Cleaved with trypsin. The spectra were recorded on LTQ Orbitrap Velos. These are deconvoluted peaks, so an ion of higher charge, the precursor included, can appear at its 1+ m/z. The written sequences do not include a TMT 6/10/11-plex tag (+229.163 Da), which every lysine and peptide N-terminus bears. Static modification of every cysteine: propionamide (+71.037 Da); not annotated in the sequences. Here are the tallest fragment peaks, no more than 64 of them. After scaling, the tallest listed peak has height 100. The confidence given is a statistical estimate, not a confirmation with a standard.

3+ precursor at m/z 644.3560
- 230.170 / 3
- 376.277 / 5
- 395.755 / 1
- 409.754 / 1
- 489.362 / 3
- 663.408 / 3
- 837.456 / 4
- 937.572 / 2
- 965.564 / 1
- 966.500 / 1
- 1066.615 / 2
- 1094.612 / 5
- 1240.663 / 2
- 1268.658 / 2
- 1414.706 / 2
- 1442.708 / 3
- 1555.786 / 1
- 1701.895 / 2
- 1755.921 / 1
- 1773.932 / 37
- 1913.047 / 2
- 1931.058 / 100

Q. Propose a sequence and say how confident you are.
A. KGCFECCIK
Confidence in the match: 99%

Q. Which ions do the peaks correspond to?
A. [(230.170, "cleaved tag"), (376.277, "y1"), (409.754, "b3²⁺"), (489.362, "y2"), (663.408, "y3"), (837.456, "y4"), (937.572, "a4"), (965.564, "b4"), (966.500, "y5"), (1066.615, "a5"), (1094.612, "b5"), (1240.663, "a6"), (1268.658, "b6"), (1414.706, "a7"), (1442.708, "b7"), (1555.786, "b8"), (1931.058, "p")]